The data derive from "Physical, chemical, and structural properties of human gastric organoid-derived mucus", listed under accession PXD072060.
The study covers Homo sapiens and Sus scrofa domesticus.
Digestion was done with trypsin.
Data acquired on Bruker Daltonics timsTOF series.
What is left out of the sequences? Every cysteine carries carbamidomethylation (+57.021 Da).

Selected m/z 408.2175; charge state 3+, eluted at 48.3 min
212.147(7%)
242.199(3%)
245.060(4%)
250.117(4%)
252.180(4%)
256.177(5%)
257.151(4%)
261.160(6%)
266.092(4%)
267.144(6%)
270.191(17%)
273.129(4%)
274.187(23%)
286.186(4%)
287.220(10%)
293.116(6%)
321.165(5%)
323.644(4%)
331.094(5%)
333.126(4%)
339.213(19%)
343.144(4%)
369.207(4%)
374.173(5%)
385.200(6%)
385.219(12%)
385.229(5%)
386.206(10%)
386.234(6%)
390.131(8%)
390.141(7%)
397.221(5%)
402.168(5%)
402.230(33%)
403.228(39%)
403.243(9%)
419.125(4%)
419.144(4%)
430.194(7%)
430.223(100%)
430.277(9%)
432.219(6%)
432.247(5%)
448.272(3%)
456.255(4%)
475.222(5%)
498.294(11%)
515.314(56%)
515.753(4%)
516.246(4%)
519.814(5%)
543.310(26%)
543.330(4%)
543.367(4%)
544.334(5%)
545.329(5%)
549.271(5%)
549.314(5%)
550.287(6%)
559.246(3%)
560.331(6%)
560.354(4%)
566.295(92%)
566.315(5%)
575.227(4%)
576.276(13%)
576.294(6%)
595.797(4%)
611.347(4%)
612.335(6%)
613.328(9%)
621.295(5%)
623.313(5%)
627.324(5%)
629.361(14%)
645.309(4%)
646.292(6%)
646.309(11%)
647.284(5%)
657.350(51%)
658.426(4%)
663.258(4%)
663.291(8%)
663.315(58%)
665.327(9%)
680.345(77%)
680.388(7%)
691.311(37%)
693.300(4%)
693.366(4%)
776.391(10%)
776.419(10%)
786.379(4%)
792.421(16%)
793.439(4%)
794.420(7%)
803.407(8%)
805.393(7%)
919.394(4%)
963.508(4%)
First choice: RICLNYEVR
Reliability: confident, 99%
Calculated monoisotopic mass: 1221.6288 Da; Precursor mass error: +1.5 ppm; Intensity explained: 56%; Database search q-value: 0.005; Precursor neutral mass: 1221.631 Da; Cleavage: one end was not made by the enzyme
Peak assignments: y2 at 274.187 | y3 at 403.228 | y4 at 566.295 | y5 at 680.345 | y6²⁺ at 397.221 | b2 at 270.191 | b3 at 430.223 | b4 at 543.310 | b5 at 657.350 | b7²⁺ at 475.222 | y2-H2O at 256.177 | y3-H2O at 385.219 | y3-NH3 at 386.206 | y4-NH3 at 549.271 | y5-NH3 at 663.315 | y6-NH3 at 776.391 | b2-H2O at 252.180 | b8-H2O²⁺ at 515.753 | b8-NH3²⁺ at 516.246 | a2 at 242.199 | a3 at 402.230 | a4 at 515.314